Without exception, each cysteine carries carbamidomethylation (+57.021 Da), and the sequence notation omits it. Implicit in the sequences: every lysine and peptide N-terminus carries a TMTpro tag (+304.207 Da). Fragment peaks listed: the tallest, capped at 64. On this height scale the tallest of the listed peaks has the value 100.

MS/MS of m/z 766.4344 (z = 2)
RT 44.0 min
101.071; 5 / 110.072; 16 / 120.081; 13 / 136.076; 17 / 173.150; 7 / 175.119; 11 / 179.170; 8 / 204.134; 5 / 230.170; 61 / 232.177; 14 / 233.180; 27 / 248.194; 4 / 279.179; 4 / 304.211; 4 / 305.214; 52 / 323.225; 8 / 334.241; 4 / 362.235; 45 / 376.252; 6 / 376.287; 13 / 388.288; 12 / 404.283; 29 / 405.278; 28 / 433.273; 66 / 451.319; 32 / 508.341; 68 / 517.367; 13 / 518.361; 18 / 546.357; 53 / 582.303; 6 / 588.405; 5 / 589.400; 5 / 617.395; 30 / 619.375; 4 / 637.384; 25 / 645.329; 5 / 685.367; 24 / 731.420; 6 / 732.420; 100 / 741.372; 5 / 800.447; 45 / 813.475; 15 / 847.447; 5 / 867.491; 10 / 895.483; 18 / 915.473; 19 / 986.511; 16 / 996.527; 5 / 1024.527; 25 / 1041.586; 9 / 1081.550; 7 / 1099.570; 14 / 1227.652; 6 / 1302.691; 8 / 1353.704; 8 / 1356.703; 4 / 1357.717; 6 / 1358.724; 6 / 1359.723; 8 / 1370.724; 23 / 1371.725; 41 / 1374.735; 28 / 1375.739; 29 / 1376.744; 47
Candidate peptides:
1. GALADYEGK (confidence 99%)
PTMs: only the fixed ones; Molecular formula: C56[13C]14H112N12[15N]4O21; Calculated mass: 1530.8539 Da; Bond coverage: 8 of 8; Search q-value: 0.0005; Protein: Zinc finger protein 185 (ZNF185, O15231); Protein positions: 403-411; Observed mass: 1530.854 Da; Order not fixed by the main ion series: none
Assignments: 136.076 (Imm-Y), 305.214 (tag ion), 334.241 (a1), 362.235 (b1), 405.278 (a2), 433.273 (b2), 451.319 (y1), 508.341 (y2), 518.361 (a3), 546.357 (b3), 589.400 (a4), 617.395 (b4), 619.375 (y3-H2O), 637.384 (y3), 732.420 (b5), 800.447 (y4), 867.491 (a6), 895.483 (b6), 915.473 (y5), 986.511 (y6), 996.527 (a7), 1024.527 (b7), 1081.550 (b8)

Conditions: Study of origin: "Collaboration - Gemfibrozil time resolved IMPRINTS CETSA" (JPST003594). The sample under study is from Homo sapiens. Recorded for this sample: strain: PC3; fraction: 8. Protease for the digest: trypsin. Recorded with HCD fragmentation (instrument: Q Exactive).